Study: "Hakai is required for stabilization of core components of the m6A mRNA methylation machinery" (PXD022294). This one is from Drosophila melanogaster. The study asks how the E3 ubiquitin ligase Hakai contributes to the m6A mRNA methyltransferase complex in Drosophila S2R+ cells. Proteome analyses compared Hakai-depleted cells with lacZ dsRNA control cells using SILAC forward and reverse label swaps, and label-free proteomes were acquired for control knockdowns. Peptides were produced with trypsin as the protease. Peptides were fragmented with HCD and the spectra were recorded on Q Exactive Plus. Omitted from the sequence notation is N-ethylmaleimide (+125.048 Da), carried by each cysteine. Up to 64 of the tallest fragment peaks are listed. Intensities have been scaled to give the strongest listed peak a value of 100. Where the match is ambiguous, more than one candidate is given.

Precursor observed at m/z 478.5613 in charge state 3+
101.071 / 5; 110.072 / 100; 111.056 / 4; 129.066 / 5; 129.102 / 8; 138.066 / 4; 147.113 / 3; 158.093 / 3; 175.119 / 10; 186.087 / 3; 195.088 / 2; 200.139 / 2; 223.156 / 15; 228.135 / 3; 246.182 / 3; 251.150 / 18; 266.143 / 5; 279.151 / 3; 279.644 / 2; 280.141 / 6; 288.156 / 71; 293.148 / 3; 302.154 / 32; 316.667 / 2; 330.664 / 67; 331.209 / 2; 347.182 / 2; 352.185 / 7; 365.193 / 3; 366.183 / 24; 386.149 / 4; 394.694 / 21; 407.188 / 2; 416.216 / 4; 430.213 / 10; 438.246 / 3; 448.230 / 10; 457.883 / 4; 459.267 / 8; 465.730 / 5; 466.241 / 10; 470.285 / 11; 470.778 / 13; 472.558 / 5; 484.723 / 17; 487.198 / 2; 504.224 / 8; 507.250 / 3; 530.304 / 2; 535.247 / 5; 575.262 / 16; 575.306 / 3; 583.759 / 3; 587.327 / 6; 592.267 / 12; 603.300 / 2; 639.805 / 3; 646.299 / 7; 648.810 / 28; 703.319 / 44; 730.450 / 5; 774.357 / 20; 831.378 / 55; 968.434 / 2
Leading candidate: HLNTHGAGAATCR [99%]
Chemical formula: C58H92N22O19S
Cleavages seen: 11 of 12
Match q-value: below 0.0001
Precursor neutral mass: 1432.662 Da
Fragment annotation: 110.072 is Imm-H; 330.664 is b6++; 831.378 is y8; 703.319 is y6; 302.154 is b5++; 648.810 is y12++; 366.183 is b7++; 394.694 is b8++; 774.357 is y7; 251.150 is b2; 484.723 is y9++; 575.262 is y4; 223.156 is a2; 592.267 is y11++; 175.119 is y1; 430.213 is b9++; 448.230 is b4-H2O; 466.241 is b4; 504.224 is y3; 646.299 is y5; 129.066 is int GA; 101.071 is int GA-CO; 465.730 is b10++; 472.558 is parent-H2O+++; 535.247 is y10++; 386.149 is y2-NH3; 365.193 is b3; 507.250 is b11-H2O++; 639.805 is y12-H2O++; 575.306 is a5; 293.148 is b5-H2O++; 186.087 is int GAG; 228.135 is int LN; 438.246 is a4; 158.093 is y1-NH3; 583.759 is y11-NH3++; 347.182 is b3-H2O; 603.300 is b5; 407.188 is y8-H2O++; 200.139 is int LN-CO; 195.088 is int HG; 968.434 is y9; 487.198 is y3-NH3